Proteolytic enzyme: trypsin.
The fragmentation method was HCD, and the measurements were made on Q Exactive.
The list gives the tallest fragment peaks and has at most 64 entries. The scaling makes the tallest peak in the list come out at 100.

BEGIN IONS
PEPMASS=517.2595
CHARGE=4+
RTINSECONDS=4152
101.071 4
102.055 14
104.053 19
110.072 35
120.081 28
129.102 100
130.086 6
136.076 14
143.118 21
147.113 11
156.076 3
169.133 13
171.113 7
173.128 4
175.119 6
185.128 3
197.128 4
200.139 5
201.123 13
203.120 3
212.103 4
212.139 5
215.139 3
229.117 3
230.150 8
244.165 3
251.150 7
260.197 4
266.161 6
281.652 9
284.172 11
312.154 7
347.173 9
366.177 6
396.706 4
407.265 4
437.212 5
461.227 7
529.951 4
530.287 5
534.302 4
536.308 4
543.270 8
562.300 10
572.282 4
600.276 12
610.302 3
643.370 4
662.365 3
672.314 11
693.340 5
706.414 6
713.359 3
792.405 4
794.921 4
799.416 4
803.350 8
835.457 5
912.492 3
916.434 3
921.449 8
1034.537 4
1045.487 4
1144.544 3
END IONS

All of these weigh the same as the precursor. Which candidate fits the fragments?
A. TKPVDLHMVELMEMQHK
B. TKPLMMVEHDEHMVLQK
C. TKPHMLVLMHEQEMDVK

Candidate A: TKPVDLHMVELMEMQHK. Series b and y, matched ions: 9 for A, 3 for B and 2 for C.

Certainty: 99%
Ions assigned: {"imm(Q)": 101.071, "imm(E)": 102.055, "imm(M)": 104.053, "imm(H)": 110.072, "y1-H2O": 129.102, "y1-NH3": 130.086, "y1": 147.113, "b2-H2O": 212.139, "b2": 230.150, "y2-H2O": 266.161, "y2": 284.172, "internal PVD": 312.154, "internal DLH": 366.177, "y4": 543.270, "internal PVDLH": 562.300, "y5": 672.314, "internal PVDLHM": 693.340, "y6": 803.350, "y7": 916.434, "y8": 1045.487, "y9": 1144.544}